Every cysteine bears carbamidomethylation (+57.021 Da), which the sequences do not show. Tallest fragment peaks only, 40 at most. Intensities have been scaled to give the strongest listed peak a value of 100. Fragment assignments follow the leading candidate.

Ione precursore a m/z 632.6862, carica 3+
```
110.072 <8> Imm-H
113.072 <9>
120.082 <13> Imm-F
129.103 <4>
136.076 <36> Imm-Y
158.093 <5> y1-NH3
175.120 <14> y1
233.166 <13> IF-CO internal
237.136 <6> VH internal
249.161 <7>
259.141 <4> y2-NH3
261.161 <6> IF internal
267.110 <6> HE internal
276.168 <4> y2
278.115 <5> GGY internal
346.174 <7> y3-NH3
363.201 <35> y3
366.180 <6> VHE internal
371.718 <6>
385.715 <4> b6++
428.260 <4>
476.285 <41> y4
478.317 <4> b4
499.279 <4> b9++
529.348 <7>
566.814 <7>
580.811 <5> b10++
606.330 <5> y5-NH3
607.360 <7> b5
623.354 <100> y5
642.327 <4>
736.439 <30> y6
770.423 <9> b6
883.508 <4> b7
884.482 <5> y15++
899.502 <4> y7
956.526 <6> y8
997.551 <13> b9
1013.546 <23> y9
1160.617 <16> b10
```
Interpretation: KIVHEYIGGYIFLSTR
Assignment confidence: 0.99
Mods: none | Chemical formula: C90H138N22O23 | Theoretical neutral mass: 1895.0305 Da | Precursor mass error: +3.3 ppm | Intensity explained: 90% | Source protein: Fermitin family homolog 1 (FERMT1, Q9BQL6) | Organism: Homo sapiens | Precursor neutral mass: 1895.037 Da | Order taken from the database: I2-H4

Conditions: This sample is of Homo sapiens origin. Method used for fragmentation: HCD.